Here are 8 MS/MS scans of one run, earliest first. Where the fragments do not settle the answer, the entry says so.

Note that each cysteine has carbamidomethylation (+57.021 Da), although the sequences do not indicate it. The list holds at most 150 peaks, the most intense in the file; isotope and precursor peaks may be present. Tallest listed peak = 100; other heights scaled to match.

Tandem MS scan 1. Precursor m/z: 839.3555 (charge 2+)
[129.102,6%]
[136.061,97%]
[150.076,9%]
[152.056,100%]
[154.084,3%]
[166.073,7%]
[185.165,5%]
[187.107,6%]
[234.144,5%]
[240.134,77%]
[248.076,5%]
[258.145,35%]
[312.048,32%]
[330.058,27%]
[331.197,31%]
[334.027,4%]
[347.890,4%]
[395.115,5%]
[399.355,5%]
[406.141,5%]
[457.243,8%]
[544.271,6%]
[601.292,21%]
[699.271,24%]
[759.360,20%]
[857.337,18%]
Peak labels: 129.102 = y1-H2O | 187.107 = int(SV) | 234.144 = y2 | 240.134 = b3-H2O | 258.145 = b3 | 331.197 = y3 | 457.243 = y5-H3PO4 | 544.271 = y6-H3PO4 | 601.292 = y7-H3PO4 | 699.271 = y7 | 759.360 = y9-H3PO4 | 857.337 = y9
Putative peptide: ASVLDTSM[+15.9949]SAGSGS[+79.9663]PSK, leaning or ASVLDTSM[+15.9949]SAGS[+79.9663]GSPSK, doubtful
Positional isomers that this scan does not fully resolve.

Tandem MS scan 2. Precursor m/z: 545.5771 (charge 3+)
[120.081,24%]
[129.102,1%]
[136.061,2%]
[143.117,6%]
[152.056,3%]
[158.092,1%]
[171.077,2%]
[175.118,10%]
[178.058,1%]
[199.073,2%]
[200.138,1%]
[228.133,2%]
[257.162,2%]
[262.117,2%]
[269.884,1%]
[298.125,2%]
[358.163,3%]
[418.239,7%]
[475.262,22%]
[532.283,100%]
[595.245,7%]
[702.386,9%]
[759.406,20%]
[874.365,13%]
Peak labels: 120.081 = Imm-F | 158.092 = y1-NH3 | 175.118 = y1 | 199.073 = b2-NH3 | 228.133 = int(GGL) | 257.162 = y2-NH3 | 262.117 = int(FGG) | 418.239 = y4 | 475.262 = y5 | 532.283 = y6 | 702.386 = y8 | 759.406 = y9
Putative peptide: QSSATS[+79.9663]SFGGLGGGSVR, doubtful or QSS[+79.9663]ATSSFGGLGGGSVR, doubtful or QSSATSS[+79.9663]FGGLGGGSVR, doubtful or QSSAT[+79.9663]SSFGGLGGGSVR, doubtful
Positional isomers that this scan does not fully resolve.

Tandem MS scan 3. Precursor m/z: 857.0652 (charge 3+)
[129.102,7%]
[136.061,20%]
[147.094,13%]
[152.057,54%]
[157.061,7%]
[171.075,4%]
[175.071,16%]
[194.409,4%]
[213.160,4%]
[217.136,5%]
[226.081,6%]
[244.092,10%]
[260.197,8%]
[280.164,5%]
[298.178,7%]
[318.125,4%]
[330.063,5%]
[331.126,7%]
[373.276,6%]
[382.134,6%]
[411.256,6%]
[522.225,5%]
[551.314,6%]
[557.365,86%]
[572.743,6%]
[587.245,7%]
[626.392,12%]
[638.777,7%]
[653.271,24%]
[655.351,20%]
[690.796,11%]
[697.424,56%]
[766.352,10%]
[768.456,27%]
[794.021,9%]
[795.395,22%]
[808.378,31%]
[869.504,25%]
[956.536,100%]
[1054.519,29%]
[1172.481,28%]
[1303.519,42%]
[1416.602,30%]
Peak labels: 129.102 = y1-H2O | 157.061 = b2-H2O | 175.071 = b2 | 213.160 = int(LV) | 244.092 = b3-H2O | 260.197 = y2 | 280.164 = int(PSL-H2O) | 298.178 = int(PSL) | 331.126 = b4-H2O | 557.365 = y5 | 626.392 = y6-H3PO4 | 653.271 = int(PEHSAM) | 697.424 = y7-H3PO4 | 768.456 = y8-H3PO4 | 795.395 = y7 | 869.504 = y9-H3PO4 | 956.536 = y10-H3PO4 | 1054.519 = y10 | 1172.481 = b12 | 1303.519 = b13 | 1416.602 = b14
Putative peptide: SSSSSSQPEHSAMLVSTAAS[+79.9663]PSLIK, confident
Matched intensity: 69%
Bonds covered: 8 of 24

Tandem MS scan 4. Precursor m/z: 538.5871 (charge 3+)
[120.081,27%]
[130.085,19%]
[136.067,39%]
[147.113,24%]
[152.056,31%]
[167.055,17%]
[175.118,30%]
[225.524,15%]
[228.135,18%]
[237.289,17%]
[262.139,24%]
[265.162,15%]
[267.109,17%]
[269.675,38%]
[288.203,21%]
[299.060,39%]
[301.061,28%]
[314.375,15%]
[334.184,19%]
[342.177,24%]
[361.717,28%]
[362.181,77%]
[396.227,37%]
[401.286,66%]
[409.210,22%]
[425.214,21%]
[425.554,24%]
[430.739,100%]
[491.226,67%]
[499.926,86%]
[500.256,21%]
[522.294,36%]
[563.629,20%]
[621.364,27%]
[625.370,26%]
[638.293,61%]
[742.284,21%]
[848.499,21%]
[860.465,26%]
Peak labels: 120.081 = Imm-F | 175.118 = y1 | 269.675 = y4^2 | 288.203 = y2 | 334.184 = a3 | 361.717 = y6^2 | 362.181 = b3 | 396.227 = y7-H3PO4^2 | 401.286 = y3 | 491.226 = b4 | 625.370 = y5 | 638.293 = b5
Putative peptide: [-17.0265]-QLHEFSS[+79.9663]PSHLLR, fairly confident
Matched intensity: 39%
Bonds covered: 9 of 12

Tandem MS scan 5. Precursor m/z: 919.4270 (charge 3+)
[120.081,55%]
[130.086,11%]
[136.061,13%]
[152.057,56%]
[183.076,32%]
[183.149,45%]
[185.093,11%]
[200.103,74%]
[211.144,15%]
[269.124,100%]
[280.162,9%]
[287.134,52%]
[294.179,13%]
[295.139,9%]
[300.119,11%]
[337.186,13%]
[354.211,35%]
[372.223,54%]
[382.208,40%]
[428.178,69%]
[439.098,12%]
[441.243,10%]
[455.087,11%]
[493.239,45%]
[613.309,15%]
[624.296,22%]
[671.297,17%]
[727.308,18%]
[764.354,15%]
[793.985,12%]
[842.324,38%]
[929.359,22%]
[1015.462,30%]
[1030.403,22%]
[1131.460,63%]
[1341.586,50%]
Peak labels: 120.081 = Imm-F | 130.086 = y1-NH3 | 183.076 = b2-NH3 | 183.149 = int(LP-CO) | 185.093 = int(PS) | 200.103 = b2 | 211.144 = int(LP) | 269.124 = b3-H2O | 287.134 = b3 | 300.119 = int(PSD) | 354.211 = y3-H2O | 372.223 = y3 | 382.208 = b4-H2O | 428.178 = int(PSDQ) | 441.243 = y4-H3PO4 | 624.296 = int(PSDQPV) | 671.297 = y12^2 | 727.308 = y6 | 842.324 = y7 | 929.359 = y8 | 1030.403 = y9 | 1131.460 = y10 | 1341.586 = y12
Putative peptide: AQSLPSDQPVGTFSPLTTSDTSS[+79.9663]PQK, fairly confident
Matched intensity: 77%
Bonds covered: 9 of 25

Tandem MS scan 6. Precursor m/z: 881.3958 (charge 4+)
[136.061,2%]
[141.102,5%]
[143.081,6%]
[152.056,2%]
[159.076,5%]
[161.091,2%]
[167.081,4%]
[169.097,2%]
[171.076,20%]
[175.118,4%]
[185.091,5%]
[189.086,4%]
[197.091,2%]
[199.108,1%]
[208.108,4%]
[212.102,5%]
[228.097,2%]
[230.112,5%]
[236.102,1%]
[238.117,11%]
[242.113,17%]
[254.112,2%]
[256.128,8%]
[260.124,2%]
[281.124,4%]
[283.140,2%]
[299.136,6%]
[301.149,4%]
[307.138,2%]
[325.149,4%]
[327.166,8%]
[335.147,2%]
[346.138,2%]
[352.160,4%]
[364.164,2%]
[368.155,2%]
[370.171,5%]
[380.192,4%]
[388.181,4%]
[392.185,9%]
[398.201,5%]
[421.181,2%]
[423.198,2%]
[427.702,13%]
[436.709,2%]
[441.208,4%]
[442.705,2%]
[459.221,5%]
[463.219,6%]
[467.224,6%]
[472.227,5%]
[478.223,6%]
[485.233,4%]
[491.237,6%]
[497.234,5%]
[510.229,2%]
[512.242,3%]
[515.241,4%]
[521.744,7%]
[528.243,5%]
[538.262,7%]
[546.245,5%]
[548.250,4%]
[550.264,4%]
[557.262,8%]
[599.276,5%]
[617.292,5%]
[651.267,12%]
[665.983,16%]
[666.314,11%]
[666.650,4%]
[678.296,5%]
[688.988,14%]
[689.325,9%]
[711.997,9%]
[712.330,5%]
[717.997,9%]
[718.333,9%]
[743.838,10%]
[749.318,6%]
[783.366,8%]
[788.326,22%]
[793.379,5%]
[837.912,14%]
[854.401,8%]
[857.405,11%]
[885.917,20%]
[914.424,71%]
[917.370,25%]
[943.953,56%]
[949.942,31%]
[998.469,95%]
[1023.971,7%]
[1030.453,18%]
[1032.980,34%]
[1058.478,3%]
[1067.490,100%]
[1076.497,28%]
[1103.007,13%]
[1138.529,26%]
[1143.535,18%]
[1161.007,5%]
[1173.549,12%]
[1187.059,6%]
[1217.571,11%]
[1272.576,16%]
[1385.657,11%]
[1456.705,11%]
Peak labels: 141.102 = int(AP-CO) | 143.081 = int(AA) | 159.076 = int(SA) | 161.091 = a2 | 167.081 = int(PS-H2O) | 169.097 = int(AP) | 171.076 = b2-H2O | 175.118 = y1 | 185.091 = int(PS) | 189.086 = b2 | 212.102 = int(SAA-H2O) | 230.112 = int(SAA) | 238.117 = int(APS-H2O) | 242.113 = b3-H2O | 256.128 = int(APS) | 260.124 = b3 | 283.140 = int(PAGG) | 301.149 = int(SAAA) | 327.166 = int(APSA) | 335.147 = y2 | 380.192 = int(LEH) | 398.201 = int(PSAAA) | 485.233 = int(PSAAAS) | 491.237 = y4 | 497.234 = b6-H2O | 515.241 = b6 | 651.267 = y5 | 665.983 = y19^3 | 666.314 = y19^3+i | 666.650 = y19^3+2i | 788.326 = y6 | 793.379 = y13^2 | 857.405 = y15^2 | 885.917 = y16^2 | 914.424 = y17^2 | 917.370 = y7 | 949.942 = y18^2 | 998.469 = y19^2 | 1030.453 = y8 | 1032.980 = y20-H3PO4^2 | 1076.497 = y21-H3PO4^2 | 1143.535 = y9 | 1161.007 = y22^2 | 1272.576 = y10 | 1385.657 = y11 | 1456.705 = y12
Putative peptide: STAPSAAASASASAAASS[+79.9663]PAGGGAEALELLEHCGVCR, fairly confident or STAPSAAAS[+79.9663]ASASAAASSPAGGGAEALELLEHCGVCR, doubtful
Positional isomers that this scan does not fully resolve.
Matched intensity: 55%
Bonds covered: 21 of 36

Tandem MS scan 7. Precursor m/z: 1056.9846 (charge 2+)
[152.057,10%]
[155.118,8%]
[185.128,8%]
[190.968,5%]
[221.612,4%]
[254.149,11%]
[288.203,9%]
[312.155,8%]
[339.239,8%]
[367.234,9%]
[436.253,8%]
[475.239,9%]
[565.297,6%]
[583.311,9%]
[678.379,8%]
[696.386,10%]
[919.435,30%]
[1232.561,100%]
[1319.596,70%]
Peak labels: 185.128 = b2 | 254.149 = b3-H3PO4 | 367.234 = b4-H3PO4 | 475.239 = y3 | 583.311 = b6-H3PO4 | 696.386 = b7-H3PO4 | 919.435 = y8 | 1232.561 = y11 | 1319.596 = y12
Putative peptide: ALS[+79.9663]IESLSPTDSSNGVNWR, leaning or ALSIES[+79.9663]LSPTDSSNGVNWR, doubtful
Positional isomers that this scan does not fully resolve.

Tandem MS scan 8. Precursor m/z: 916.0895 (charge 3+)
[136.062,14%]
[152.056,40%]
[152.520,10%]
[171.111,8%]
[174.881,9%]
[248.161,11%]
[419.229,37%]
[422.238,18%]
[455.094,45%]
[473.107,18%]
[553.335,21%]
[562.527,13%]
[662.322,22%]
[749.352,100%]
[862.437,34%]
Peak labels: 171.111 = b2 | 248.161 = y2 | 419.229 = y4 | 553.335 = b6-H3PO4 | 662.322 = y6 | 749.352 = y7 | 862.437 = y8
Putative peptide: VASIS[+79.9663]LPTSCASAGTQCLISGWGNTK, doubtful or VAS[+79.9663]ISLPTSCASAGTQCLISGWGNTK, doubtful or VASISLPTSCAS[+79.9663]AGTQCLISGWGNTK, doubtful or VASISLPTS[+79.9663]CASAGTQCLISGWGNTK, doubtful
Positional isomers that this scan does not fully resolve.

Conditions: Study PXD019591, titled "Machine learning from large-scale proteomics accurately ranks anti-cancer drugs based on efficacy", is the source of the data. The sample was prepared from Homo sapiens. Sample conditions: material: cancer cell line. Protease for the digest: trypsin. Instrument: Q Exactive Plus.